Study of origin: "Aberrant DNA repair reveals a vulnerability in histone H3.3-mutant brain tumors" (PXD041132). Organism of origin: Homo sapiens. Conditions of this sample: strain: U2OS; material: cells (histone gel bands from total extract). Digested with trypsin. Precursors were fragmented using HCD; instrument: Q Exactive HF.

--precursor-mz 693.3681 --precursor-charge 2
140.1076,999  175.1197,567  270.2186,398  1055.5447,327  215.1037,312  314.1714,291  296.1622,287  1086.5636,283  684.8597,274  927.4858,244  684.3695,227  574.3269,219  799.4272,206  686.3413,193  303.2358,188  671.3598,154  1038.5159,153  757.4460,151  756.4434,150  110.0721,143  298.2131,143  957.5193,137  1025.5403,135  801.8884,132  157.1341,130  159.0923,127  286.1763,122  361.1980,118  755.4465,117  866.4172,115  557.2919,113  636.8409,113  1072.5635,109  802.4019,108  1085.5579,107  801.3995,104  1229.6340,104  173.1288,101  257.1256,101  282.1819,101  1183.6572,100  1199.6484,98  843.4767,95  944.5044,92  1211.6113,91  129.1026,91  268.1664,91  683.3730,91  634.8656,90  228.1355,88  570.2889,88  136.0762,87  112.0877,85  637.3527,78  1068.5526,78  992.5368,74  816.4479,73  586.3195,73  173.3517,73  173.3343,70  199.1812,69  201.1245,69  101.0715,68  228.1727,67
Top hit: (ac)-ATVQQLEGRWR, 99%
Modified residues: acetylation on the N-terminus
Calculated monoisotopic mass: 1384.7211 Da
Explained intensity: 50%
Bond coverage: 9 of 10
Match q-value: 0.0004
From protein: Fatty acid-binding protein 5 (FABP5, Q01469)
Precursor neutral mass: 1384.722 Da
Fragment assignments:
| m/z | ion |
|---|---|
| 175.1197 | y1 |
| 361.1980 | y2 |
| 574.3269 | y4 |
| 816.4479 | y6 |
| 944.5044 | y7 |
| 1072.5635 | y8 |
| 586.3195 | y9++ |
| 636.8409 | y10++ |
| 215.1037 | b2 |
| 314.1714 | b3 |
| 570.2889 | b5 |
| 683.3730 | b6 |
| 1025.5403 | b9 |
| 1211.6113 | b10 |
| 557.2919 | y4-NH3 |
| 686.3413 | y5-NH3 |
| 799.4272 | y6-NH3 |
| 927.4858 | y7-NH3 |
| 1055.5447 | y8-NH3 |
| 296.1622 | b3-H2O |
| 286.1763 | a3 |
| 684.3695 | parent-H2O++ |
| 684.8597 | parent-NH3++ |
| 173.1288 | internal-TV-CO |
| 201.1245 | internal-TV |
| 228.1355 | internal-VQ |
| 257.1256 | internal-QQ |
| 101.0715 | imm. Q |
| 112.0877 | imm. R-NH3 |
| 159.0923 | imm. W |